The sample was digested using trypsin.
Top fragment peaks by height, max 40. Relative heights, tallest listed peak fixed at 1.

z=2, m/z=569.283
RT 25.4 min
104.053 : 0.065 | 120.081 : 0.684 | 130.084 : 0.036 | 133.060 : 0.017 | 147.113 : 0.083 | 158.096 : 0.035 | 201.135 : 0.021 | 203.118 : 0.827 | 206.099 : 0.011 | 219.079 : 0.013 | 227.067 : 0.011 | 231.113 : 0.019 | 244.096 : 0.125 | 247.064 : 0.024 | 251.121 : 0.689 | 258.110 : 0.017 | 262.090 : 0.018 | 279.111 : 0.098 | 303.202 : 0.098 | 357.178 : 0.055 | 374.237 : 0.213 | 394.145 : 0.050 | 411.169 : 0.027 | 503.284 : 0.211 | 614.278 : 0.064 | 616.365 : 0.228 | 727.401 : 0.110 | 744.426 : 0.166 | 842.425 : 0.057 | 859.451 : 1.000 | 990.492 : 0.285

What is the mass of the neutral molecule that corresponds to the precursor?
1136.551 Da, i.e. (m/z − 1.00728) × 2.

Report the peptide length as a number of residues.
It contains 10 residues.

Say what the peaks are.
| m/z | ion |
|---|---|
| 147.113 | y1 |
| 303.202 | y3 |
| 374.237 | y4 |
| 503.284 | y5 |
| 616.365 | y6 |
| 744.426 | y7 |
| 859.451 | y8 |
| 990.492 | y9 |
| 394.145 | b3 |
| 130.084 | y1-17 |
| 727.401 | y7-17 |
| 842.425 | y8-17 |
| 251.121 | a2 |
| 258.110 | int. EAG |
| 357.178 | int. DQI |
| 104.053 | immonium M |
| 120.081 | immonium F |

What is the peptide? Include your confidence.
{"FMDQIEAGVK": "high"}

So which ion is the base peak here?
The peak at m/z 859.451 is assigned to y8, which represents the last 8 residues (DQIEAGVK), charge 1+.

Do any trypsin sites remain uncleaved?
Zero missed sites.